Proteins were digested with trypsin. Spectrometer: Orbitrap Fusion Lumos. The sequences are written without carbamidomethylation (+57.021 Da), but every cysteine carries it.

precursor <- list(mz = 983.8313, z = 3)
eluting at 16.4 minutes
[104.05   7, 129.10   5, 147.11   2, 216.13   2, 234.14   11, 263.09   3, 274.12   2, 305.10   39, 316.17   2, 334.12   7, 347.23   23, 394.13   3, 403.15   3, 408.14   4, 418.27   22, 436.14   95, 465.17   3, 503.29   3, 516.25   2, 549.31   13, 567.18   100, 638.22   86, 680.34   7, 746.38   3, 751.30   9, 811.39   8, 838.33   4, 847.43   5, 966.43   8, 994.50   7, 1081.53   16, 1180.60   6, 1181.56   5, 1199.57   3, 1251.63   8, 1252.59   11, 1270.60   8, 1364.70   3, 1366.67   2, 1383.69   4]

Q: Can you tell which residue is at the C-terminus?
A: Arginine, written R.

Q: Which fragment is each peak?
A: imm. M at 104.05, b2+ at 274.12, y4+ at 503.29, b4+ at 516.25, y6+ at 746.38, y7+ at 847.43, y8+ at 994.50, y9+ at 1081.53, y10+ at 1180.60, b10-H2O+ at 1181.56, b10+ at 1199.57, y11+ at 1251.63, b11-H2O+ at 1252.59, b11+ at 1270.60, y12+ at 1364.70, b12-NH3+ at 1366.67, b12+ at 1383.69

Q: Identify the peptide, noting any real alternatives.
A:
- CLELKPDNQTALMALAVSFTNESLQR [99%]

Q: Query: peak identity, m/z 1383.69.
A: m/z 1383.69 represents b12+, namely the first 12 residues (CLELKPDNQTAL), charge 1+.